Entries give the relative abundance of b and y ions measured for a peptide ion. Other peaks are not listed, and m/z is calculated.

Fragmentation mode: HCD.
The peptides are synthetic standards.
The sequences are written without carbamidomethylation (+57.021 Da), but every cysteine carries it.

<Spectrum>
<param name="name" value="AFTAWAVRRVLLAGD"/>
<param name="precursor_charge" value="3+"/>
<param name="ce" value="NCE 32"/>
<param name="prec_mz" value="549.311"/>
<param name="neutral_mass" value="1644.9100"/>
<m_z>134.045 191.066 219.113 262.103 320.160 535.327 628.367 663.886 692.914 714.410 728.433 743.441 756.944 787.944</m_z>
<int>60 40 70 10 20 20 130 190 40 999 40 20 40 100</int>
<assignment>"y1" "y2" "b2" "y3" "b3" "y10^2" "y11^2" "y12^2" "b12^2" "y13^2" "b13^2" "y7" "b14^2" "y14^2"</assignment>
</Spectrum>

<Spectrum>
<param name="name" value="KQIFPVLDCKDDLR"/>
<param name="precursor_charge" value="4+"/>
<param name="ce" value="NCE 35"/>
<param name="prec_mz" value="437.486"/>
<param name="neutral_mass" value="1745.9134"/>
<m_z>175.119 257.161 259.160 288.203 307.687 323.680 370.245 403.230 403.695 410.876 461.208 517.313 517.750 518.257 567.285 614.366 615.811 646.352 713.434 806.383 921.409 1034.494 1133.562</m_z>
<int>240 60 10 999 30 30 390 110 380 20 200 649 270 300 90 40 80 170 30 130 160 90 20</int>
<assignment>"y1" "b2" "b4^2" "y2" "b5^2" "y5^2" "b3" "y3" "y6^2" "y10^3" "y7^2" "b4" "y8^2" "y4" "y9^2" "b5" "y10^2" "y5" "b6" "y6" "y7" "y8" "y9"</assignment>
</Spectrum>

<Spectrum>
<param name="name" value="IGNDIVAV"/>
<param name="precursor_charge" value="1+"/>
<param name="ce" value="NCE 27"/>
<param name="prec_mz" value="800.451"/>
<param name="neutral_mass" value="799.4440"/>
<m_z>171.113 189.123 285.156 288.192 400.183 401.276 513.267 612.335 683.372</m_z>
<int>30 20 90 20 999 10 460 280 230</int>
<assignment>"b2" "y2" "b3" "y3" "b4" "y4" "b5" "b6" "b7"</assignment>
</Spectrum>

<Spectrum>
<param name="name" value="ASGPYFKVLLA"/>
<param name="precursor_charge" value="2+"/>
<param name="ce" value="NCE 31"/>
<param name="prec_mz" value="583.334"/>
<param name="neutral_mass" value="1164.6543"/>
<m_z>159.076 203.139 316.223 425.727 475.789 476.214 482.269 504.300 543.386 623.282 690.455 751.377 850.446 853.518 950.571 963.530 1007.592 1076.614</m_z>
<int>160 859 50 40 529 80 30 50 170 180 260 200 669 150 60 999 50 50</int>
<assignment>"b2" "y2" "y3" "b8^2" "y8^2" "b5" "b9^2" "y9^2" "y5" "b6" "y6" "b7" "b8" "y7" "y8" "b9" "y9" "b10"</assignment>
</Spectrum>

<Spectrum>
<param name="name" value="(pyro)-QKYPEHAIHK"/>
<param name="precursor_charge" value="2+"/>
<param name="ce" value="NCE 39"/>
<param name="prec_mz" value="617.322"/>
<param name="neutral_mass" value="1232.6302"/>
<m_z>147.113 240.134 284.172 303.180 383.680 397.256 403.198 416.227 468.293 497.759 544.270 605.352 629.293 734.394 766.352 831.447 837.389 950.473 994.510 1087.532</m_z>
<int>340 999 609 40 30 170 649 280 210 80 50 340 50 160 120 729 280 230 70 70</int>
<assignment>"y1" "b2" "y2" "y5^2" "b6^2" "y3" "b3" "y7^2" "y4" "y8^2" "b9^2" "y5" "b5" "y6" "b6" "y7" "b7" "b8" "y8" "b9"</assignment>
</Spectrum>

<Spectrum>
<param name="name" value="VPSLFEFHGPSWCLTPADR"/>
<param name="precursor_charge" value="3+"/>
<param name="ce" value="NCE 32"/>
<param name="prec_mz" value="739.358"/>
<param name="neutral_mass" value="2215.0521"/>
<m_z>175.119 197.128 229.622 284.160 361.183 397.245 458.236 507.756 559.283 601.785 630.296 672.367 673.356 698.825 772.359 772.853 832.398 836.880 910.415 957.483 966.957 1010.473 1018.477 1058.999 1105.510 1202.562 1259.584 1396.643 1543.711 1544.699</m_z>
<int>480 280 110 170 60 50 999 50 529 110 100 460 130 410 250 250 500 130 460 70 230 679 180 170 110 350 739 160 40 50</int>
<assignment>"y1" "b2" "y4^2" "b3" "y3" "b4" "y4" "b9^2" "y5" "y10^2" "y11^2" "y6" "b6" "y12^2" "y13^2" "b13^2" "y7" "y14^2" "y15^2" "b8" "y16^2" "y17^2" "y8" "y18^2" "y9" "y10" "y11" "y12" "y13" "b13"</assignment>
</Spectrum>

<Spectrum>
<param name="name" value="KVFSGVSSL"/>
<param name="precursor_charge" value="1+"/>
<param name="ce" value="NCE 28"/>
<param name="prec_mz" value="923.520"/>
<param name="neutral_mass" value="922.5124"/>
<m_z>219.134 228.171 306.166 375.239 462.271 519.293 549.288 618.361 696.356 705.393 792.425 795.425</m_z>
<int>10 30 70 130 230 150 150 999 330 460 380 50</int>
<assignment>"y2" "b2" "y3" "b3" "b4" "b5" "y6" "b6" "y7" "b7" "b8" "y8"</assignment>
</Spectrum>

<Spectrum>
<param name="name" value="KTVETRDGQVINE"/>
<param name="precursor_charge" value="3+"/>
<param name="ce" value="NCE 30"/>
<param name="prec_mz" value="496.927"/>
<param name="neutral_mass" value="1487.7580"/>
<m_z>148.060 230.150 262.103 375.187 444.233 458.261 508.262 557.796 614.338 671.360 830.437 1015.517 1114.585</m_z>
<int>200 30 300 20 20 10 659 999 210 130 20 70 70</int>
<assignment>"y1" "b2" "y2" "y3" "b8^2" "b4" "b9^2" "b10^2" "b11^2" "b12^2" "b7" "b9" "b10"</assignment>
</Spectrum>

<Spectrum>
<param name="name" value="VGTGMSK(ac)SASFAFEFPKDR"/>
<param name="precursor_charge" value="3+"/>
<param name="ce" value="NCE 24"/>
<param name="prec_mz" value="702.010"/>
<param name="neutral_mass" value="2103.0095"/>
<m_z>157.097 175.119 258.145 315.166 331.685 446.207 469.740 505.259 515.294 578.793 622.309 657.828 662.362 703.344 786.396 791.405 829.912 895.433 923.943 938.473 965.456 974.467 1002.978 1009.510</m_z>
<int>50 40 120 40 100 40 40 30 170 50 90 150 120 50 350 100 999 260 569 150 40 190 260 40</int>
<assignment>"b2" "y1" "b3" "b4" "y5^2" "b5" "y7^2" "y8^2" "y4" "y9^2" "y10^2" "y11^2" "y5" "b7" "y13^2" "y6" "y14^2" "y15^2" "y16^2" "y7" "b18^2" "y17^2" "y18^2" "y8"</assignment>
</Spectrum>

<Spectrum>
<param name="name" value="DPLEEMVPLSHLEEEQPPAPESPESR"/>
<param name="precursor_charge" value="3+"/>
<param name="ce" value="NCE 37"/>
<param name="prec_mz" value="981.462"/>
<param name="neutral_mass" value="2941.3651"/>
<m_z>175.119 213.087 262.151 326.171 401.190 455.214 485.235 488.246 533.762 575.278 584.256 704.321 715.297 801.374 814.365 872.411 916.427 969.464 1065.011 1066.516 1194.575 1248.593 1323.618 1452.660 1581.703 1694.787</m_z>
<int>110 340 210 280 200 240 70 130 390 330 270 40 210 549 100 140 30 509 30 999 80 20 30 40 50 40</int>
<assignment>"y1" "b2" "y2" "b3" "y7^2" "b4" "y9^2" "y4" "y10^2" "y5" "b5" "y6" "b6" "y7" "b7" "y8" "y16^2" "y9" "y19^2" "y10" "y11" "b11" "y12" "y13" "y14" "y15"</assignment>
</Spectrum>

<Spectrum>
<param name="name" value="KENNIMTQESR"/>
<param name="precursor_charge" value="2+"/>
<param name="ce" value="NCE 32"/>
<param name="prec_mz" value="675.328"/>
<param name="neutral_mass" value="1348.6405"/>
<m_z>175.119 258.145 262.151 372.188 391.194 486.231 519.252 599.315 620.300 730.355 751.340 831.403 864.424 978.467 1088.504 1092.510 1221.553</m_z>
<int>150 50 140 30 90 50 100 130 340 70 999 40 310 220 60 609 500</int>
<assignment>"y1" "b2" "y2" "b3" "y3" "b4" "y4" "b5" "y5" "b6" "y6" "b7" "y7" "y8" "b9" "y9" "y10"</assignment>
</Spectrum>

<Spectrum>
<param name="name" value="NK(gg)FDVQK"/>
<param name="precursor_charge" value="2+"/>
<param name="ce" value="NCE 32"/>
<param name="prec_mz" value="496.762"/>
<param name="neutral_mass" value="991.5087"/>
<m_z>147.113 275.171 357.188 374.240 439.740 489.267 636.335 878.473</m_z>
<int>360 180 270 190 310 250 999 170</int>
<assignment>"y1" "y2" "b2" "y3" "y6^2" "y4" "y5" "y6"</assignment>
</Spectrum>

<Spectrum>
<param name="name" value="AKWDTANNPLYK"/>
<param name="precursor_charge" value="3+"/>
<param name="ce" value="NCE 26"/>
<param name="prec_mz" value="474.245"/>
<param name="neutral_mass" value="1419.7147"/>
<m_z>147.113 200.139 260.660 301.650 310.176 317.682 337.169 374.703 386.219 394.190 423.260 451.212 501.246 520.313 602.293 634.356 673.330 675.346 748.399 787.373 819.436 901.416 920.484</m_z>
<int>140 160 330 70 290 40 50 40 40 50 120 90 130 999 270 280 210 40 490 200 60 70 20</int>
<assignment>"y1" "b2" "y4^2" "b5^2" "y2" "y5^2" "b6^2" "y6^2" "b3" "b7^2" "y3" "b8^2" "b4" "y4" "b5" "y5" "b6" "y11^2" "y6" "b7" "y7" "b8" "y8"</assignment>
</Spectrum>